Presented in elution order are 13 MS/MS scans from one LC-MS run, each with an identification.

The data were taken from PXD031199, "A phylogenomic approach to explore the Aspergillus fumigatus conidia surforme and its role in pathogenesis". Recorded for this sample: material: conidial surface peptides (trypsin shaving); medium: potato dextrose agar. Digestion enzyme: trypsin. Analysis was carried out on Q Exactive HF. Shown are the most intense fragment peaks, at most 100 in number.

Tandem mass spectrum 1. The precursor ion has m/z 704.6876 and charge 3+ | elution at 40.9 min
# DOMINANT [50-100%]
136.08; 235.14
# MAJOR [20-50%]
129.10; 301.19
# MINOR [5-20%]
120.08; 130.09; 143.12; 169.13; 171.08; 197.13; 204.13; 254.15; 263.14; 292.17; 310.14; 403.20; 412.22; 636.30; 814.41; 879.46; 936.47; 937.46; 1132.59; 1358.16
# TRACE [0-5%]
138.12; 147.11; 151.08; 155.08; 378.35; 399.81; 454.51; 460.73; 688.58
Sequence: YVGTNGGLM(ox)APVGGTYKEPGK (confidence 0.90)
Modifications: oxidation on M9 | Theoretical neutral mass: 2111.0357 Da | Explained intensity: 79% | Specificity: one end was not made by the enzyme
Annotated peaks:
136.08: imm(Y)
235.14: a2
301.19: y3
129.10: y1-H2O
169.13: int. PV-CO
936.47: y9
263.14: b2
1132.59: y11
204.13: y2
412.22: y4-H2O
292.17: a3
130.09: y1-NH3
197.13: int. PV
254.15: int. PVG
403.20: b4-H2O
879.46: y8
155.08: int. PG
147.11: y1

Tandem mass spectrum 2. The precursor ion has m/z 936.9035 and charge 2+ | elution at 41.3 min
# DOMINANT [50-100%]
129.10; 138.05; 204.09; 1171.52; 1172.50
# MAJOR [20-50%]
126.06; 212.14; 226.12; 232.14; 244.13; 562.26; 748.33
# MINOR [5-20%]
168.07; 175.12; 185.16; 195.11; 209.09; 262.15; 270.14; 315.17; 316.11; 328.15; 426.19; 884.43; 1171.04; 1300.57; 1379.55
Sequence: KDAEEEPYYWSNEGR (confidence 0.99)
Modifications: none | Theoretical neutral mass: 1871.7962 Da | Explained intensity: 40% | Specificity: one end was not made by the enzyme
Annotated peaks:
1171.52: y9
244.13: b2
232.14: y2
748.33: y6
226.12: b2-H2O
562.26: y5
426.19: b4-H2O
315.17: b3
175.12: y1
1300.57: y10

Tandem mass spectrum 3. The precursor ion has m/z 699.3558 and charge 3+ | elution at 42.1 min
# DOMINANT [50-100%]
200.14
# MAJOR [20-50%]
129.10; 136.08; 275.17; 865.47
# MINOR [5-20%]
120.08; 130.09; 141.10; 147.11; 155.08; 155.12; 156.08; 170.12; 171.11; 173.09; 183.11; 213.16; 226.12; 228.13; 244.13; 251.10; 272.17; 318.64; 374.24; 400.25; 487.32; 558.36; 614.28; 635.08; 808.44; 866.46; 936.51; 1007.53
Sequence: NIGTEDKTETAAGSYALVGAK (confidence 0.90)
Modifications: none | Theoretical neutral mass: 2095.0433 Da | Explained intensity: 74% | Specificity: one end was not made by the enzyme
Annotated peaks:
200.14: a2
136.08: imm(Y)
129.10: y1-H2O
865.47: y9
275.17: y3
228.13: b2
374.24: y4
147.11: y1
936.51: y10
808.44: y8
130.09: y1-NH3
558.36: y6
155.08: int. TA-H2O
487.32: y5
173.09: int. TA
213.16: int. LV
244.13: int. DK
251.10: int. SY
171.11: int. IG

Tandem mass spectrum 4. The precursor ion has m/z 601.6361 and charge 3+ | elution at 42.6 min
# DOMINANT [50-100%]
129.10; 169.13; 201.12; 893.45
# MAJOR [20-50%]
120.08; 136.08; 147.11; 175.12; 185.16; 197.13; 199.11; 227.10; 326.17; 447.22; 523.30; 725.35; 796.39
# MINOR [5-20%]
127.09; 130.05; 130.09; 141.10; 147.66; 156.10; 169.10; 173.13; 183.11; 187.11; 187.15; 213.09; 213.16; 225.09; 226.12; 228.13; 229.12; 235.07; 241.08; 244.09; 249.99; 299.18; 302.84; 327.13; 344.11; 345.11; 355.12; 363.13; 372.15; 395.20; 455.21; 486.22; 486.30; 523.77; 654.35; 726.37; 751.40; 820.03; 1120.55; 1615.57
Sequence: DIPVEEGGLPASDKYGR (confidence 0.99)
Modifications: none | Theoretical neutral mass: 1801.8846 Da | Explained intensity: 38% | Specificity: one end was not made by the enzyme
Annotated peaks:
893.45: y8
201.12: a2
136.08: imm(Y)
796.39: y7
523.30: y4
725.35: y6
447.22: y8^2+
175.12: y1
326.17: b3
229.12: b2
244.09: int. EGG
395.20: y3
228.13: int. GGL
523.77: y10-NH3^2+

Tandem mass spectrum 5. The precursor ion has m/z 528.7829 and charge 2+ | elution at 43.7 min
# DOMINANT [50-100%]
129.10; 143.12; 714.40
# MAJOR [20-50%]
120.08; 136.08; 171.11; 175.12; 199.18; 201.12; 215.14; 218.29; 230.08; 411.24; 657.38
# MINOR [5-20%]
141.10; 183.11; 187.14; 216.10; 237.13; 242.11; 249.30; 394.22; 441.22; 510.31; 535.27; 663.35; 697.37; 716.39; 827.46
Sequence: GGDIGFVHVR (confidence 0.99)
Modifications: none | Theoretical neutral mass: 1055.5512 Da | Explained intensity: 55% | Specificity: one end was not made by the enzyme
Annotated peaks:
714.40: y6
143.12: int. IG-CO
120.08: imm(F)
175.12: y1
411.24: y3
657.38: y5
230.08: b3
171.11: int. IG
237.13: int. VH
697.37: y6-NH3
394.22: y3-NH3
510.31: y4
441.22: int. GFVH

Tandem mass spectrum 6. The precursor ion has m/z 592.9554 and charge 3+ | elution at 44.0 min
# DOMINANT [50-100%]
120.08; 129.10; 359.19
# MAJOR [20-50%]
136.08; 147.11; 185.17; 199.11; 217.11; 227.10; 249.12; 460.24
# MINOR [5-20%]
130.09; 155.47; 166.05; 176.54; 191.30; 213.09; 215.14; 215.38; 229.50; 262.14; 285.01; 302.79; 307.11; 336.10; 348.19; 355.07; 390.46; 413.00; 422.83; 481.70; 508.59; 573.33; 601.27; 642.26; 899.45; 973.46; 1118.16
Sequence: AYHTGAGFNDAVLTPDK (confidence 0.90)
Modifications: none | Theoretical neutral mass: 1775.8479 Da | Explained intensity: 46% | Specificity: one end was not made by the enzyme
Annotated peaks:
359.19: y3
120.08: imm(F)
129.10: y1-H2O
136.08: imm(Y)
147.11: y1
460.24: y4
262.14: y2
573.33: y5
130.09: y1-NH3
601.27: b6

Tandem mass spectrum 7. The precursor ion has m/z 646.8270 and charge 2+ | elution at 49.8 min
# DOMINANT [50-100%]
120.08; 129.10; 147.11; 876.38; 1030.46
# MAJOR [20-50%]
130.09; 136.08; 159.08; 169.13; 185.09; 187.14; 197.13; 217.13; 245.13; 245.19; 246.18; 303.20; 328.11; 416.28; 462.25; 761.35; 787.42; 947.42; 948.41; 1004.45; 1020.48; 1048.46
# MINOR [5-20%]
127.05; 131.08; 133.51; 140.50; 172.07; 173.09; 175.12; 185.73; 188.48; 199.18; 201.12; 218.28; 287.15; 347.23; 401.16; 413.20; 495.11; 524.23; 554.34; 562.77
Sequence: SAFRPSDDATIL (confidence 0.99)
Modifications: none | Theoretical neutral mass: 1291.6408 Da | Explained intensity: 38% | Specificity: one end was not made by the enzyme
Annotated peaks:
1030.46: b10-H2O
876.38: b8
120.08: imm(F)
1048.46: b10
761.35: b7
462.25: b4
1020.48: a10
245.19: y2
947.42: b9
159.08: b2
131.08: a2

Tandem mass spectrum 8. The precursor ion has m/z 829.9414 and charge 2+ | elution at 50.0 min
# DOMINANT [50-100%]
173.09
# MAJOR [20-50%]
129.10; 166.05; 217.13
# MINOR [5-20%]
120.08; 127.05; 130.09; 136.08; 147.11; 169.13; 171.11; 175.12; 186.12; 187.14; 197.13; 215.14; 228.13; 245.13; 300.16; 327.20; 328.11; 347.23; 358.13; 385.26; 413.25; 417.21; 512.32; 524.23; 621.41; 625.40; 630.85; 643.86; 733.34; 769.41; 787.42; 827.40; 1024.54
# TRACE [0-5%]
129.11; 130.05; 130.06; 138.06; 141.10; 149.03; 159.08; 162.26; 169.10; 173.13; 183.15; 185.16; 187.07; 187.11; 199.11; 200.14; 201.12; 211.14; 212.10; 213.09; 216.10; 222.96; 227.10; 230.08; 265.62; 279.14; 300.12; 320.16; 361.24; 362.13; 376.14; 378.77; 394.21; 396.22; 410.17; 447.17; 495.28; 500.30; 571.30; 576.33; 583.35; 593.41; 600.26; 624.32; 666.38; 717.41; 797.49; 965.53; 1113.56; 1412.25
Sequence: GKNIVIATGSEATPFPG (confidence 0.99)
Modifications: none | Theoretical neutral mass: 1657.8675 Da | Explained intensity: 29% | Specificity: one end was not made by the enzyme
Annotated peaks:
173.09: y2
120.08: imm(F)
186.12: b2
625.40: b6
327.20: int. NIV
512.32: b5
413.25: b4
417.21: y4
385.26: a4
320.16: y3
495.28: b5-NH3
396.22: b4-NH3
797.49: b8
169.10: b2-NH3

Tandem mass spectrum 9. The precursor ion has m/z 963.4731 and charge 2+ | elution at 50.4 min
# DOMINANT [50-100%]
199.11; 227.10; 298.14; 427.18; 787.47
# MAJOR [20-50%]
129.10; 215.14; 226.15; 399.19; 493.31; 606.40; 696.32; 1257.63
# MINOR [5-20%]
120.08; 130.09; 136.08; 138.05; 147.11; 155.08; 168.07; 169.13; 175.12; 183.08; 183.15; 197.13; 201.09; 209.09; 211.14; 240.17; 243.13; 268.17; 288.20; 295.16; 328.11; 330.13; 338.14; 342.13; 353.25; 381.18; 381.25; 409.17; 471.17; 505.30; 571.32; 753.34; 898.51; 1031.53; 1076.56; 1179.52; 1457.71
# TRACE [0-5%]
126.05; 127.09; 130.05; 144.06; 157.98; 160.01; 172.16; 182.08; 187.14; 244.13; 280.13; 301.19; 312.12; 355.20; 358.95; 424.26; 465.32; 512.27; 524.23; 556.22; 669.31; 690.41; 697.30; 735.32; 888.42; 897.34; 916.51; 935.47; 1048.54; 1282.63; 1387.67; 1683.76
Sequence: IEPEAEPEDEPKGPILY (confidence 0.99)
Modifications: none | Theoretical neutral mass: 1924.9306 Da | Explained intensity: 19% | Specificity: one end was not made by the enzyme
Annotated peaks:
787.47: y7
1257.63: y11
215.14: a2
243.13: b2
136.08: imm(Y)
295.16: y2
898.51: y8-H2O
1031.53: y9
505.30: y4
1457.71: y13
669.31: b6
916.51: y8
690.41: y6
182.08: y1

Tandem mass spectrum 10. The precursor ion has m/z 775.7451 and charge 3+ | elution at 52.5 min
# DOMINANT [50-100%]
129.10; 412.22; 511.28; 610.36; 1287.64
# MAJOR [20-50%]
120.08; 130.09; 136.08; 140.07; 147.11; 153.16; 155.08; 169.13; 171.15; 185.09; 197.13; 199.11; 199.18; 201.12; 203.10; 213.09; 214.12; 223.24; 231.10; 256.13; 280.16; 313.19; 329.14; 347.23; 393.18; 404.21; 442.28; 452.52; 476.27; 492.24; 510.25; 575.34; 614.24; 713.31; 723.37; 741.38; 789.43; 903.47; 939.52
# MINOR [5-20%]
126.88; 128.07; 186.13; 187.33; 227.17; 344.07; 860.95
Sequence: ETPTVNVVVVPGTENDVVETVK (confidence 0.90)
Modifications: none | Theoretical neutral mass: 2324.2111 Da | Explained intensity: 54% | Specificity: one end was not made by the enzyme
Annotated peaks:
1287.64: y12
412.22: int. PTVN
129.10: y1-H2O
511.28: int. PTVNV
610.36: int. PTVNVV
723.37: b7-H2O
313.19: int. VNV
741.38: b7
476.27: y4
147.11: y1
203.10: a2
575.34: y5
231.10: b2
213.09: b2-H2O
347.23: y3
614.24: int. PGTEND
329.14: int. NDV
130.09: y1-NH3
510.25: b5-H2O
789.43: y7
256.13: int. PGT
903.47: y8
939.52: b9

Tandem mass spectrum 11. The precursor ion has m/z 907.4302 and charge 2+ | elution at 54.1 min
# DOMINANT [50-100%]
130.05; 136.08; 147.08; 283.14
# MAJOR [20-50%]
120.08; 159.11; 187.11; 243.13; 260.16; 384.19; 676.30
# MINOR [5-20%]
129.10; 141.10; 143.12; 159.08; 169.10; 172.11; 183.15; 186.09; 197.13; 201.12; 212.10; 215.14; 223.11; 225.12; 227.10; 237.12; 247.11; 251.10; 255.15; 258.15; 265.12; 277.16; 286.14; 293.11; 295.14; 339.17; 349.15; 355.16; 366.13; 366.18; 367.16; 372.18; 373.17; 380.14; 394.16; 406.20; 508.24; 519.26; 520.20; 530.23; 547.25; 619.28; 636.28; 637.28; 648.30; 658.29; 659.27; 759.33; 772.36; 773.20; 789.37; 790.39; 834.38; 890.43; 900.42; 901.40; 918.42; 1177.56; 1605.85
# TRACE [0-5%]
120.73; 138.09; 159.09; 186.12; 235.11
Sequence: SVADYTPGQTYELELQ (confidence 0.85)
Modifications: none | Theoretical neutral mass: 1812.8418 Da | Explained intensity: 62% | Specificity: one end was not made by the enzyme
Annotated peaks:
147.08: y1
130.05: y1-NH3
283.14: int. PGQ
136.08: imm(Y)
159.11: a2
260.16: y2
187.11: b2
243.13: y2-NH3
384.19: int. TPGQ
676.30: int. PGQTYE
373.17: b4
265.12: int. YT
293.11: int. YE
547.25: int. PGQTY
237.12: int. YT-CO
247.11: int. YT-H2O
380.14: int. DYT
355.16: b4-H2O
394.16: int. TYE
258.15: b3
637.28: b6
901.40: b9-H2O
406.20: int. YEL
372.18: y3-NH3
619.28: b6-H2O
286.14: int. VAD
169.10: b2-H2O
186.09: int. GQ

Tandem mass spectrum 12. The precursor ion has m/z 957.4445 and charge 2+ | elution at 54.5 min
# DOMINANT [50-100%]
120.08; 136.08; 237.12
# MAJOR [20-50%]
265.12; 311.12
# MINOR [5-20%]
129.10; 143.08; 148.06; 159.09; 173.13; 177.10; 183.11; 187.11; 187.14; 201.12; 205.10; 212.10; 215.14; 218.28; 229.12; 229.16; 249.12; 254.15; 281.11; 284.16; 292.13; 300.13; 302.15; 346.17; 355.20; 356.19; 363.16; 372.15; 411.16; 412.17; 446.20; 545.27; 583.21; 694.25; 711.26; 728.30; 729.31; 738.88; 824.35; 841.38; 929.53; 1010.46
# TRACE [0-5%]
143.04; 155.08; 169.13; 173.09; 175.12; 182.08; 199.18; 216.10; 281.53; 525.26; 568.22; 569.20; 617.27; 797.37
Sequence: AANDGGNQIVSGFATVTYE (confidence 0.90)
Modifications: none | Theoretical neutral mass: 1912.8803 Da | Explained intensity: 70% | Specificity: one end was not made by the enzyme
Annotated peaks:
237.12: int. TY-CO
136.08: imm(Y)
120.08: imm(F)
311.12: y2
265.12: int. TY
201.12: int. TV
711.26: b8-NH3
728.30: b8
148.06: y1
824.35: b9-NH3
173.13: int. TV-CO
292.13: int. SGF
841.38: b9
372.15: b4
183.11: int. TV-H2O
205.10: int. GF
363.16: int. SGFA
356.19: int. NQI
583.21: b7-NH3
412.17: y3
300.13: int. GNQ
143.08: b2
187.11: int. VS
411.16: b5-H2O
1010.46: b11-NH3
155.08: int. AT-H2O
173.09: int. AT

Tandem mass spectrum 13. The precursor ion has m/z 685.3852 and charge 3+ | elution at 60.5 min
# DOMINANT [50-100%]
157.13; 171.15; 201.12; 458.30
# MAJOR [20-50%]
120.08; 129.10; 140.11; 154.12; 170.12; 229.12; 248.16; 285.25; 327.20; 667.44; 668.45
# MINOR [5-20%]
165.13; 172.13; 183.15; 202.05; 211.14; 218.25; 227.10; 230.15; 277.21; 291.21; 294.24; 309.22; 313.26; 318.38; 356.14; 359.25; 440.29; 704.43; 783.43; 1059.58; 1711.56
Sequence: DLLDPTKIVPEEFVPITK (confidence 0.90)
Modifications: none | Theoretical neutral mass: 2053.1347 Da | Explained intensity: 44% | Specificity: one end was not made by the enzyme
Annotated peaks:
458.30: y4
201.12: a2
129.10: y1-H2O
229.12: b2
327.20: int. PTK
248.16: y2
120.08: imm(F)
704.43: y6
440.29: y4-H2O
1059.58: y9
230.15: y2-H2O
356.14: int. PEE
783.43: b7